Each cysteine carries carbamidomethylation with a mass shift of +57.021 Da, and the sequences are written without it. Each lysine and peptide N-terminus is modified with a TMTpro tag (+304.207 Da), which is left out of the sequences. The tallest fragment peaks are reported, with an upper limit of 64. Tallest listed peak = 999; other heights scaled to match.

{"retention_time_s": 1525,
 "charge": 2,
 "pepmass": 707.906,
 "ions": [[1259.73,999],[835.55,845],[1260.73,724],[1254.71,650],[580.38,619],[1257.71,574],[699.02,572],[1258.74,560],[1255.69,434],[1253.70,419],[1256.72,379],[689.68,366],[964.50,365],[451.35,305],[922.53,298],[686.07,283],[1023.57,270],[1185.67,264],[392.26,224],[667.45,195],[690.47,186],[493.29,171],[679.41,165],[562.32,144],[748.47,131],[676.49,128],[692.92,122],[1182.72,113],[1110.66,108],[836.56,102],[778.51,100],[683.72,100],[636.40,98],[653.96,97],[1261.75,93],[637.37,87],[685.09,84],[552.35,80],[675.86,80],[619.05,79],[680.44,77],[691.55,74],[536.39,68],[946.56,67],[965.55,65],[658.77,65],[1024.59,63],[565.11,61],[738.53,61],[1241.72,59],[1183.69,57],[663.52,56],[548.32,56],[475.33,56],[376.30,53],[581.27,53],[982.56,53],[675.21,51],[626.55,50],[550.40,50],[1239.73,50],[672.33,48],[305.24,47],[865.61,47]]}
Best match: STSPASEK
Certainty: 75%
Other contenders: STGSPTEK, 20%
More than one peptide fits the precursor and some of the fragments.
Explained peaks (top candidate): 835.55 [y5+], 580.38 [y2+ or b3+], 699.02 [prec-H2O++], 964.50 [b7+], 451.35 [y1+], 922.53 [y6+], 1023.57 [y7+], 392.26 [b1+], 667.45 [y3+], 493.29 [b2+], 562.32 [b3-H2O+], 748.47 [b5+], 836.56 [y5+ M+1], 552.35 [a3+], 946.56 [b7-H2O+], 965.55 [b7+ M+1], 1024.59 [y7+ M+1], 738.53 [y4+], 475.33 [b2-H2O+]

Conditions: Sampled organism(s): Homo sapiens. Retina punches were lysed in SDS/TEAB by bead beating and sonication, then S-Trap trypsin digested and TMTpro 16-plex labelled. The mixture was split into 20 online high-pH fractions, then run on low-pH 140-min RP LC on an Orbitrap Eclipse with SPS-MS3. Sample details: material: retina (macular punch inferior to fovea); mixed in multiplex: post-mortem interval 12 h and 18 h, 7 donors; fraction: high pH fraction 22% acetonitrile. Protease used: trypsin. Run on Orbitrap Eclipse, fragmented with CID. Fragments were measured at unit resolution, so match them within 0.5 m/z.